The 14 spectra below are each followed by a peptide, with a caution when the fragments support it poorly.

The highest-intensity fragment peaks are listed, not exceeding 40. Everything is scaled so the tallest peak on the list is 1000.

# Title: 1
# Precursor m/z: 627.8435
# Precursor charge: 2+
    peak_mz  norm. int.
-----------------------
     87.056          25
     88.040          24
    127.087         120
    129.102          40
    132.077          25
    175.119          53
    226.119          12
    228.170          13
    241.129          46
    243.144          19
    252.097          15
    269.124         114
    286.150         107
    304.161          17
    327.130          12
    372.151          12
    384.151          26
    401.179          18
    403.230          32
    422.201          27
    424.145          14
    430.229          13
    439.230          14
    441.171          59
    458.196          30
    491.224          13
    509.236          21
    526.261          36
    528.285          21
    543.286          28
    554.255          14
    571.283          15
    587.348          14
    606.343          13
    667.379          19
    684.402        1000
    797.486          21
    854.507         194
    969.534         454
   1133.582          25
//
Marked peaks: 175.119 is y1, 304.161 is y2, 403.230 is y3, 587.348 is y5, 684.402 is y6, 797.486 is y7, 854.507 is y8, 969.534 is y9, 286.150 is b2, 401.179 is b3, 458.196 is b4, 571.283 is b5, 667.379 is y6-17, 269.124 is b2-17, 384.151 is b3-17, 441.171 is b4-17, 554.255 is b5-17, 87.056 is a1, 543.286 is a5, 88.040 is imm. D
Likeliest peptide: NK[Carbamyl]DGIPAIVER (confidence 0.85)
Molecular formula: C53H91N17O18
Bond coverage: 8 of 10
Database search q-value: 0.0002
Order not fixed by the main ion series: N1-K2, A7-I8

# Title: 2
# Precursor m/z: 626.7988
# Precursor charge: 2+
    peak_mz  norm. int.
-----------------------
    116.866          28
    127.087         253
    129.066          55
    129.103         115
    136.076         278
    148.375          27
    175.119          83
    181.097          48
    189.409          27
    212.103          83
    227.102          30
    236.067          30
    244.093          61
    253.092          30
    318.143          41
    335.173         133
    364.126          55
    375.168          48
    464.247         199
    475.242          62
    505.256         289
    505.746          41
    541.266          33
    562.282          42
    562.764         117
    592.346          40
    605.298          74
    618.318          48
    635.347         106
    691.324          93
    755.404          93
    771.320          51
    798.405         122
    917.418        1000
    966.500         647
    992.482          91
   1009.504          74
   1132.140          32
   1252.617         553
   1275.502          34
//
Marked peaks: 175.119 is y1, 464.247 is y4, 635.347 is y5, 798.405 is y6, 1009.504 is y8, 505.256 is y8^2+, 562.764 is y9^2+, 129.066 is b2, 244.093 is b3, 618.318 is y5-17, 992.482 is y8-17, 375.168 is int PNY, 136.076 is imm. Y
Likeliest peptide: AGDPNYK[Carbamyl]STTR (confidence 0.90)
Molecular formula: C51H81N17O20
Bond coverage: 6 of 10
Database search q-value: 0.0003
Order not fixed by the main ion series: A1-G2, P4-N5, S8-T10

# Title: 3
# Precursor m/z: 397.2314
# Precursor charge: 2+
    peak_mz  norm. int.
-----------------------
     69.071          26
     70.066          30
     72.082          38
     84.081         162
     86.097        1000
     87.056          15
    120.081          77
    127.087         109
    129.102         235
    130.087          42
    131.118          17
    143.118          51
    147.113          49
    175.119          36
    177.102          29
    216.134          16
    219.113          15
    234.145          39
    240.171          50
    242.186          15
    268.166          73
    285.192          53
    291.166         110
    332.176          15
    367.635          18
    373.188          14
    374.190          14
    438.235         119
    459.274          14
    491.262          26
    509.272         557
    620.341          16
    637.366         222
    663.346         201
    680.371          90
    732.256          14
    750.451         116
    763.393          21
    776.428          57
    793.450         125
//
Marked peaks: 147.113 is y1, 234.145 is y2, 291.166 is y3, 438.235 is y4, 509.272 is y5, 680.371 is y6, 285.192 is b2, 129.102 is y1-18, 130.087 is y1-17, 216.134 is y2-18, 491.262 is y5-18, 663.346 is y6-17, 332.176 is y6-17^2+, 268.166 is b2-17, 219.113 is int AF, 84.081 is imm. K-17, 86.097 is imm. L/I, 120.081 is imm. F
Likeliest peptide: IK[Carbamyl]AFGSK (confidence 0.85)
Molecular formula: C36H60N10O10
Bond coverage: 6 of 6
Order not fixed by the main ion series: none

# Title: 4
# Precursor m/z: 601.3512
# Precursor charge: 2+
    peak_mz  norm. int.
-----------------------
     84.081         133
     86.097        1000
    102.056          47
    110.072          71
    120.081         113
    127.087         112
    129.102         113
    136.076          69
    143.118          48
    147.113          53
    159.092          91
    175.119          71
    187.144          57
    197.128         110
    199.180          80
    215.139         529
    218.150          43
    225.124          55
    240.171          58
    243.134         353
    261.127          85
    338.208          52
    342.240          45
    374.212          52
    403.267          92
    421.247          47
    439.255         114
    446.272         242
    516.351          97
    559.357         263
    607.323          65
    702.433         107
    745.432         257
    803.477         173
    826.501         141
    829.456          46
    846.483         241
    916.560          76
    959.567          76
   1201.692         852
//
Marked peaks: 147.113 is y1, 218.150 is y2, 446.272 is y4, 559.357 is y5, 745.432 is y6, 846.483 is y7, 959.567 is y8, 243.134 is b2, 129.102 is y1-18, 829.456 is y7-17, 225.124 is b2-18, 338.208 is b3-18, 439.255 is b4-18, 102.056 is a1, 215.139 is a2, 1201.692 is parent, 84.081 is imm. K-17, 86.097 is imm. L/I, 159.092 is imm. W
Likeliest peptide: ELLTWLGK[Carbamyl]AK (confidence 0.90)
Molecular formula: C56H92N14O15
Bond coverage: 7 of 9
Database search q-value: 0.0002
Order not fixed by the main ion series: E1-L2, G7-K8

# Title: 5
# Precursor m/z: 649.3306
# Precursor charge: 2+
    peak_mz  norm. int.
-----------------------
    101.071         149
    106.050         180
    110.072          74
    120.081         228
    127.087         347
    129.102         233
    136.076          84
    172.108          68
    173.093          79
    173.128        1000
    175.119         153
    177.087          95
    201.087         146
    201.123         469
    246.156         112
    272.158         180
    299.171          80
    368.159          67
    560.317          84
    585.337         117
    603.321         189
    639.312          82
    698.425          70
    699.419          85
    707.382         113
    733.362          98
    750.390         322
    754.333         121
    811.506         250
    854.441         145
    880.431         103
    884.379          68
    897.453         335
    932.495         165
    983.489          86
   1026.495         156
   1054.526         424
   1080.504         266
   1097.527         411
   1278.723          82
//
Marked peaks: 175.119 is y1, 246.156 is y2, 603.321 is y5, 750.390 is y6, 897.453 is y7, 1026.495 is y8, 1097.527 is y9, 201.123 is b2, 272.158 is b3, 733.362 is y6-17, 880.431 is y7-17, 1080.504 is y9-17, 173.128 is a2, 173.093 is int AE-28, 201.087 is int AE, 120.081 is imm. F
Likeliest peptide: TVAEFFGK[Carbamyl]EAR (confidence 0.85)
Molecular formula: C58H88N16O18
Bond coverage: 7 of 10
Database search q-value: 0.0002
Order not fixed by the main ion series: T1-V2, G7-E9

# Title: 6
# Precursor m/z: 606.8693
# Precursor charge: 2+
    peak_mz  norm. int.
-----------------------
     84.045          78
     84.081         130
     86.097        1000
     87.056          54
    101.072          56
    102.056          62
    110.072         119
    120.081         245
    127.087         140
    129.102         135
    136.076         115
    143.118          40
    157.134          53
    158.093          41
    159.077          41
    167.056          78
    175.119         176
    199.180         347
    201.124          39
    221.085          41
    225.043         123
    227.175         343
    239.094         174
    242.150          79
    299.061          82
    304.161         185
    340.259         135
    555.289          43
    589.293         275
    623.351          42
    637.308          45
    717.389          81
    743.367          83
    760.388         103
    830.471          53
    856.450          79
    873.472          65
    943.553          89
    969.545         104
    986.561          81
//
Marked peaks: 175.119 is y1, 304.161 is y2, 589.293 is y5, 760.388 is y6, 873.472 is y7, 986.561 is y8, 227.175 is b2, 340.259 is b3, 158.093 is y1-17, 743.367 is y6-17, 856.450 is y7-17, 199.180 is a2, 84.045 is imm. E-18, 86.097 is imm. L/I, 102.056 is imm. E
Likeliest peptide: ILLLK[Carbamyl]GLDER (confidence 0.90)
Molecular formula: C54H97N15O16
Bond coverage: 6 of 9
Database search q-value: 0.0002
Order not fixed by the main ion series: G6-D8

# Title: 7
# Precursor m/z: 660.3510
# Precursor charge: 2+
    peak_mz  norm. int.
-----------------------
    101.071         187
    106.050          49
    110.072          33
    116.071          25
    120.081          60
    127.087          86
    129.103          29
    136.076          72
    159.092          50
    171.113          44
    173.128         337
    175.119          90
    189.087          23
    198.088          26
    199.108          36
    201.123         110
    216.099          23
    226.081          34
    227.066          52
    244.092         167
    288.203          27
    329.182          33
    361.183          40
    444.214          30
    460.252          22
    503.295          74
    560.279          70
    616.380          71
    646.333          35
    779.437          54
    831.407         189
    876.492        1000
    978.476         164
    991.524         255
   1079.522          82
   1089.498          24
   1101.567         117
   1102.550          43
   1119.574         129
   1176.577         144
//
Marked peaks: 175.119 is y1, 288.203 is y2, 503.295 is y4, 616.380 is y5, 779.437 is y6, 876.492 is y7, 991.524 is y8, 1119.574 is y9, 201.123 is b2, 329.182 is b3, 444.214 is b4, 1101.567 is y9-18, 1102.550 is y9-17, 173.128 is a2, 198.088 is int NT-18, 216.099 is int NT, 244.092 is int QD, 101.071 is imm. Q, 136.076 is imm. Y
Likeliest peptide: SLQDPYLNTLR (confidence 0.99)
Molecular formula: C58H94N16O19
Bond coverage: 8 of 10
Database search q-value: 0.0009
Order not fixed by the main ion series: S1-L2, N8-T9

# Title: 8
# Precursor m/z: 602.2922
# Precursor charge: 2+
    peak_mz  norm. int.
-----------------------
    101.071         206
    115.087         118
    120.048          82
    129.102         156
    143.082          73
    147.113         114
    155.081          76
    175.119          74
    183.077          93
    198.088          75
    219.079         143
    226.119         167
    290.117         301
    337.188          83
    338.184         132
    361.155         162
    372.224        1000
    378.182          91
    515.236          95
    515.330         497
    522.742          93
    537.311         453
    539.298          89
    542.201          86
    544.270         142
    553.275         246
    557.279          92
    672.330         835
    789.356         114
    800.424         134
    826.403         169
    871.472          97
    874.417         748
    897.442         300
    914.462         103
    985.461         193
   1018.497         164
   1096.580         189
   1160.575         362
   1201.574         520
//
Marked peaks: 147.113 is y1, 372.224 is y3, 544.270 is y5, 672.330 is y7, 914.462 is y9, 143.082 is b2, 290.117 is b3, 361.155 is b4, 129.102 is y1-18, 826.403 is y8-17, 897.442 is y9-17, 522.742 is y10-17^2+, 226.119 is b3-64, 515.236 is b5-17, 115.087 is a2, 101.071 is imm. Q
Likeliest peptide: AAM[Oxidation]AK[Carbamyl]AGGDPQK (confidence 0.90)
Molecular formula: C48H82N16O18S
Bond coverage: 7 of 11
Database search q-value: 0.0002
Order not fixed by the main ion series: A6-G7, G8-D9, P10-Q11

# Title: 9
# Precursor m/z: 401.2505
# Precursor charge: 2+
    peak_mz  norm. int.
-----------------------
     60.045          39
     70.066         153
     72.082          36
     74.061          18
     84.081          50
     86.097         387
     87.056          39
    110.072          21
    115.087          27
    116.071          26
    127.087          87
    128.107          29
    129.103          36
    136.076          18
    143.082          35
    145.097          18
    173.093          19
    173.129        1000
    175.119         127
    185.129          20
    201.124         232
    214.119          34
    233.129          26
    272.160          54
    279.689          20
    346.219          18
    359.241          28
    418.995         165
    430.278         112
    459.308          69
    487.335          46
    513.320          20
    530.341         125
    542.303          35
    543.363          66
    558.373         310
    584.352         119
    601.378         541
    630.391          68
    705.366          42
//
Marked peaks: 175.119 is y1, 346.219 is y2, 459.308 is y3, 530.341 is y4, 601.378 is y5, 201.124 is b2, 272.160 is b3, 513.320 is y4-17, 584.352 is y5-17, 60.045 is a1, 173.129 is a2, 115.087 is int AA-28, 143.082 is int AA, 185.129 is int IA, 86.097 is imm. L/I
Likeliest peptide: SIAALK[Carbamyl]R (confidence 0.90)
Molecular formula: C34H64N12O10
Bond coverage: 5 of 6
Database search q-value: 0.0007
Order not fixed by the main ion series: S1-I2

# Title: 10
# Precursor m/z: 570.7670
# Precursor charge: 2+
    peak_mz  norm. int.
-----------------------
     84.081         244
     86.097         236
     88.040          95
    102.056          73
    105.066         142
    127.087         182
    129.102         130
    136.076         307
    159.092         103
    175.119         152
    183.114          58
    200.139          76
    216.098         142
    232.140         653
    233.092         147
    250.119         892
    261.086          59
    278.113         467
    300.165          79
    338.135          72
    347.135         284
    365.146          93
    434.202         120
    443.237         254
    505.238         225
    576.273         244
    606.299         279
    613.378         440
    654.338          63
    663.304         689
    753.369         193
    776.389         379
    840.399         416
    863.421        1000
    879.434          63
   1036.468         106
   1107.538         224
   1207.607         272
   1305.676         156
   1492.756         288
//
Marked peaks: 175.119 is y1, 232.140 is y2, 434.202 is y4, 505.238 is y5, 576.273 is y6, 663.304 is y7, 776.389 is y8, 863.421 is y9, 278.113 is b2, 365.146 is b3, 261.086 is b2-17, 347.135 is b3-18, 250.119 is a2, 86.097 is imm. L/I, 136.076 is imm. Y
Likeliest peptide: NYSLSAASN[Deamidated]GR (confidence 0.99)
Molecular formula: C46H73N15O19
Bond coverage: 8 of 10
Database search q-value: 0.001
Order not fixed by the main ion series: N1-Y2, S8-N9

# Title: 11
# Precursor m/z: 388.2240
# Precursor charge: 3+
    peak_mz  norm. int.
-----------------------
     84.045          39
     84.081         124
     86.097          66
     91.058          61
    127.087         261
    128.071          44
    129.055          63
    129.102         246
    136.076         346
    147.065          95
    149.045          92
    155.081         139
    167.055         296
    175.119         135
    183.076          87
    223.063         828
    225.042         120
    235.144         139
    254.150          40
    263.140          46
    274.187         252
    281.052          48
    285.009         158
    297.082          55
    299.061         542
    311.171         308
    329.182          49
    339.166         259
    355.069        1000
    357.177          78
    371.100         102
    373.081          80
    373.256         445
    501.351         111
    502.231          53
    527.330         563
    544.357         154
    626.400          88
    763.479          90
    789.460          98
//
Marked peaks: 175.119 is y1, 274.187 is y2, 373.256 is y3, 544.357 is y4, 357.177 is b4, 527.330 is y4-17, 626.400 is y5-17, 789.460 is y6-17, 183.076 is b2-18, 339.166 is b4-18, 502.231 is b5-18, 329.182 is a4, 84.045 is imm. E-18, 136.076 is imm. Y
Likeliest peptide: EAGVYVK[Carbamyl]VVR (confidence 0.90)
Molecular formula: C52H87N15O15
Bond coverage: 5 of 9
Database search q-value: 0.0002
Order not fixed by the main ion series: E1-V4, Y5-V6

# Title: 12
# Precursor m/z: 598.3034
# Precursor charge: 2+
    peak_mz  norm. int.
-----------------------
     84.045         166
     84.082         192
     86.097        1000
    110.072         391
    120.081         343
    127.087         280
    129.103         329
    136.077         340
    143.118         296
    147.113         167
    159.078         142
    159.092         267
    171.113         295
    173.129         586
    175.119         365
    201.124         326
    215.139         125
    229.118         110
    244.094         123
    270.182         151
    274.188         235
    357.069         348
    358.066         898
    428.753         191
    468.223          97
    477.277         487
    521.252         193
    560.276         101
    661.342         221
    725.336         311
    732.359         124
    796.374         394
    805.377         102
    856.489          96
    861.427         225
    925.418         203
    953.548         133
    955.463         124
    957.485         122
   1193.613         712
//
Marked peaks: 175.119 is y1, 521.252 is y4, 725.336 is y6, 796.374 is y7, 925.418 is y8, 171.113 is b2, 270.182 is b3, 661.342 is y6-64, 861.427 is y8-64, 560.276 is y10-18^2+, 143.118 is a2, 84.045 is imm. E-18, 86.097 is imm. L/I, 120.081 is imm. F
Likeliest peptide: GLVEAGFAM[Oxidation]QR with an M+1 precursor (confidence 0.99)
Molecular formula: C51H83N15O16S
Bond coverage: 6 of 10
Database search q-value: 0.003
Order not fixed by the main ion series: G1-L2, G6-F7, A8-Q10

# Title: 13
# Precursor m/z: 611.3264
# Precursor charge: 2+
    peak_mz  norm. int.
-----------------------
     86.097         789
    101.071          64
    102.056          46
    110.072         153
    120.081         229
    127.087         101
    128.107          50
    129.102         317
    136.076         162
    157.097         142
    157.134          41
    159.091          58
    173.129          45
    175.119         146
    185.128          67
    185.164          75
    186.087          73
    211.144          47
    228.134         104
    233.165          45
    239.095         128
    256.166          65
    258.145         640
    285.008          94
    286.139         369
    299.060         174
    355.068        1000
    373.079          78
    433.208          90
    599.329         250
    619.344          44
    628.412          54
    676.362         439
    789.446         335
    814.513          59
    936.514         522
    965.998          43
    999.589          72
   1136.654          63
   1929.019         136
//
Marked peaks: 175.119 is y1, 619.344 is y5, 676.362 is y6, 789.446 is y7, 936.514 is y8, 286.139 is b2, 433.208 is b3, 258.145 is a2, 86.097 is imm. L/I, 102.056 is imm. E, 120.081 is imm. F
Likeliest peptide: D[Carbamidomethyl]LFIGTTLER (confidence 0.55); or [Carbamidomethyl]-DLFIGTTLER (confidence 0.15)

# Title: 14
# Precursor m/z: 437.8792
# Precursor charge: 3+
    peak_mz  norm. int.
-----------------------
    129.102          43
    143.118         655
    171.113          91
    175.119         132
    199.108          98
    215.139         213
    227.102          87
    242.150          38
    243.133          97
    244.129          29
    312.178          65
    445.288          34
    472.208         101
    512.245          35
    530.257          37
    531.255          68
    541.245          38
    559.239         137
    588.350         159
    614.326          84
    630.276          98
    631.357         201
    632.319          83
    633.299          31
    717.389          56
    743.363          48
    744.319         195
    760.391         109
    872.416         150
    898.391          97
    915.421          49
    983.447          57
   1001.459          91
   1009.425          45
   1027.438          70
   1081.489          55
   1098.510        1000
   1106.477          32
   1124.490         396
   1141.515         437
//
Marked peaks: 175.119 is y1, 312.178 is y2, 472.208 is y3, 559.239 is y4, 630.276 is y5, 744.319 is y6, 915.421 is y7, 1141.515 is y9, 171.113 is b2, 898.391 is y7-17, 1027.438 is y8-17, 1124.490 is y9-17, 143.118 is a2, 199.108 is int PE-28, 227.102 is int PE, 512.245 is int PEK[Carbamyl]N
Likeliest peptide: GIPEK[Carbamyl]NASC[Carbamidomethyl]HR (confidence 0.50); or [Carbamyl]-GIPEKNASC[Carbamidomethyl]HR (confidence 0.25)

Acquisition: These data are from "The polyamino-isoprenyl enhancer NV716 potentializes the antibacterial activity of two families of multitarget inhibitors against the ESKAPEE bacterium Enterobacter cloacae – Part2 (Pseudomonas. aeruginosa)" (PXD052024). The biological source of the sample is Pseudomonas aeruginosa BWHPSA046. The digesting enzyme was trypsin. Data were collected on Q Exactive Plus. Processing: isotope clusters collapsed and converted to charge 1; other peaks left as measured.